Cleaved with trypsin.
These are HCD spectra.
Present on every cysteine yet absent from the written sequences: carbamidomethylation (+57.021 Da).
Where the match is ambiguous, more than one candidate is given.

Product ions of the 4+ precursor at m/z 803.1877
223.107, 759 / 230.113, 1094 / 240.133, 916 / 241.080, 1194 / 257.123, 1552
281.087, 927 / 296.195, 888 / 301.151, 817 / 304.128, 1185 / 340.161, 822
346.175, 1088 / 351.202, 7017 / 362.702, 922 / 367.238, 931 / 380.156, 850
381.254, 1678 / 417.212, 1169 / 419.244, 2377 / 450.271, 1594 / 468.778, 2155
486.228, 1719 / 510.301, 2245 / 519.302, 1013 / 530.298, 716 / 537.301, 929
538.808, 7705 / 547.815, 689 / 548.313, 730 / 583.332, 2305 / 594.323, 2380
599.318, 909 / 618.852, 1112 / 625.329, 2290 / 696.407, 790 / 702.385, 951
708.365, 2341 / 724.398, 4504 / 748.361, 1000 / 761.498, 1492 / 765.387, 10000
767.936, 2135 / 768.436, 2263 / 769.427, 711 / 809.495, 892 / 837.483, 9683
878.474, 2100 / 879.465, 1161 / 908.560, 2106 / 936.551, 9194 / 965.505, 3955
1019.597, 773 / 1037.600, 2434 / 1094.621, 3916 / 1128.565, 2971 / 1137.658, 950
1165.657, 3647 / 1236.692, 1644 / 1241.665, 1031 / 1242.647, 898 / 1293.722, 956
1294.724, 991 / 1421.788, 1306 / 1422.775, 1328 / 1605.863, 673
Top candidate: [+42.0106]-SEPIRVLVTGAAGQIAYSLLYSIGNGSVFGK
Match probability: 99%
Other contenders: -
Modified residues: acetylation on the N-terminus | Molecular formula: C146H233N37O44 | Precursor error: +2.6 ppm | Explained intensity: 85% | Bonds covered: 21 of 30 | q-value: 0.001 | Measured neutral mass: 3208.722 Da | Order not shown by the fragments: S1-R5, A16-L19, F29-K31
Peak assignments: y8 at 765.387, b7 at 837.483, b8 at 936.551, b10-18(2+) at 538.808, y3 at 351.202, b6 at 724.398, y10 at 965.505, b10 at 1094.621, b11 at 1165.657, y11 at 1128.565, b9 at 1037.600, y6 at 594.323, b7(2+) at 419.244, y7 at 708.365, b11(2+) at 583.332, b5 at 625.329, b15(2+) 13C at 768.436, b9-18(2+) at 510.301, b8(2+) at 468.778, b15(2+) at 767.936, a8 at 908.560, y9 at 878.474, b12 at 1236.692, y4 at 450.271, internal AGQ at 257.123, b14 at 1421.788, b2-18 at 241.080, b12(2+) at 618.852, internal TGA at 230.113, y7-17(2+) at 346.175, y12 at 1241.665, b9(2+) at 519.302, y8-17 at 748.361, b13 13C at 1294.724, b13 at 1293.722, b14-18(2+) at 702.385, a11 at 1137.658, y5 at 537.301, b6(2+) at 362.702, internal TGAA at 301.151, a6 at 696.407, b9-18 at 1019.597, b10(2+) 13C at 548.313, b10(2+) at 547.815